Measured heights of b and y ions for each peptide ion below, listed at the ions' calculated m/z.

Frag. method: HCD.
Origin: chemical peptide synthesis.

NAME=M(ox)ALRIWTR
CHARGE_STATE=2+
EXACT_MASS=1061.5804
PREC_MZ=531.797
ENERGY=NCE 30
mz,RA,ion
175.119,999,y1
219.080,54,b2
276.167,52,y2
332.164,33,b3
444.742,28,b7^2+
462.246,84,y3
575.330,112,y4
601.349,34,b5
787.428,48,b6
888.476,417,b7

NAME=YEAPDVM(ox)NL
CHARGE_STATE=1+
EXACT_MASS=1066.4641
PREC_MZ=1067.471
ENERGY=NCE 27
mz,RA,ion
246.145,9,y2
293.113,16,b2
364.150,46,b3
393.180,147,y3
461.203,7,b4
492.249,58,y4
576.230,37,b5
675.298,219,b6
704.328,999,y6
775.365,442,y7
822.334,160,b7
936.377,70,b8

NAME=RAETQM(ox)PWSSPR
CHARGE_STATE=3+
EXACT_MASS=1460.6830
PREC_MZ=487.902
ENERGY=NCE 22
mz,RA,ion
175.119,8,y1
228.146,6,b2
272.172,14,y2
293.651,213,b5^2+
357.188,33,b3
359.204,69,y3
365.188,630,y6^2+
367.169,792,b6^2+
415.695,16,b7^2+
438.705,144,y7^2+
446.236,391,y4
458.236,53,b4
502.735,5,y8^2+
508.735,58,b8^2+
552.251,23,b9^2+
553.258,6,y9^2+
586.294,548,b5
632.315,108,y5
729.368,999,y6
733.330,346,b6
876.403,33,y7

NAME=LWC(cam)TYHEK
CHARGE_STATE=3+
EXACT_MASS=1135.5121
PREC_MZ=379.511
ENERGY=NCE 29
mz,RA,ion
147.113,386,y1
207.111,23,y3^2+
276.155,362,y2
288.642,24,y4^2+
300.171,190,b2
339.166,78,y5^2+
413.214,854,y3
419.182,577,y6^2+
512.221,184,y7^2+
576.278,649,y4
677.325,956,y5
837.356,999,y6